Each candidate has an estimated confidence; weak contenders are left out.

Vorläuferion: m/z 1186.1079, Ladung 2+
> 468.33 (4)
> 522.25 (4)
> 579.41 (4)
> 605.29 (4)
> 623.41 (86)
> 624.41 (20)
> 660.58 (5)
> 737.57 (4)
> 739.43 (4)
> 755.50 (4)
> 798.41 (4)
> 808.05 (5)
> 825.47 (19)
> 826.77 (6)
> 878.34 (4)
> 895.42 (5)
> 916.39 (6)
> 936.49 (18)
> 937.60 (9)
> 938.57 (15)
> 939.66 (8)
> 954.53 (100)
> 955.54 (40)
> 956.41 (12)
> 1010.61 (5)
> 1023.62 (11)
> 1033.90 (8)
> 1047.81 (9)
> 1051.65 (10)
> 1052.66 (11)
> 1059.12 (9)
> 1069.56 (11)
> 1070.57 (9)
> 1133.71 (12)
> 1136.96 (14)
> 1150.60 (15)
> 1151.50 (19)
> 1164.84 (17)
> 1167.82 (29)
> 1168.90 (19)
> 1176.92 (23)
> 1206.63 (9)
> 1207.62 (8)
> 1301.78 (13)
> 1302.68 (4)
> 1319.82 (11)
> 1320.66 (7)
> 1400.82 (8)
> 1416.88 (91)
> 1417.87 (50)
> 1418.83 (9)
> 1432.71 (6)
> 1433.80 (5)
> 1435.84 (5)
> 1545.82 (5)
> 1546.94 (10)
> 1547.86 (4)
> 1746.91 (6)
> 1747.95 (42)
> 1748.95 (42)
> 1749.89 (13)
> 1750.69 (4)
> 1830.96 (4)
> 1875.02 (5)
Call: LRPEQLSNIIHDESDTISFR at M+1 - 99%
Modifications: none
Molecular formula: C102H164N30O35
Calculated monoisotopic mass: 2369.1975 Da
Share of listed intensity explained: 74%
Bond coverage: 12 of 19
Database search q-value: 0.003
Protein: Transcription regulatory protein SNF6 (SNF6, P18888)
Order taken from the database: L1-E4, S14-D15, I17-R20
Peaks accounted for:
468.33 a4
522.25 y4
623.41 y5
624.41 b5
660.58 y11 2+
737.57 b6
825.47 y7
936.49 y8-H2O
937.60 y8-H2O isotope
938.57 b8
939.66 b8 isotope
954.53 y8
955.54 y8 isotope
1023.62 a9
1051.65 b9
1069.56 y9
1070.57 y9 isotope
1164.84 b10
1176.92 precursor-H2O 2+
1206.63 y10
1207.62 y10 isotope
1301.78 b11
1319.82 y11
1320.66 y11 isotope
1416.88 b12
1417.87 b12 isotope
1432.71 y12
1433.80 y12 isotope
1545.82 b13
1546.94 y13
1547.86 y13 isotope
1746.91 y15
1747.95 b15
1748.95 b15 isotope
1830.96 b16-H2O
1875.02 y16

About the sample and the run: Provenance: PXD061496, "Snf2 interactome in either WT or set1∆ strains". Organism of origin: Saccharomyces cerevisiae. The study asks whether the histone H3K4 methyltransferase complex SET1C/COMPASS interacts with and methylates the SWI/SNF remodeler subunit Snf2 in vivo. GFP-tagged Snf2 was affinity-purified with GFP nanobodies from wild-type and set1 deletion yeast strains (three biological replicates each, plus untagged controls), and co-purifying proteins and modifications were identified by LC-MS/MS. Sample details: material: Snf2-GFP affinity purification; extract: GFP nanobody pull-down, in-gel trypsin digest. Digestion: trypsin. Spectra from Orbitrap Fusion. Fragment tolerance: 0.5 m/z.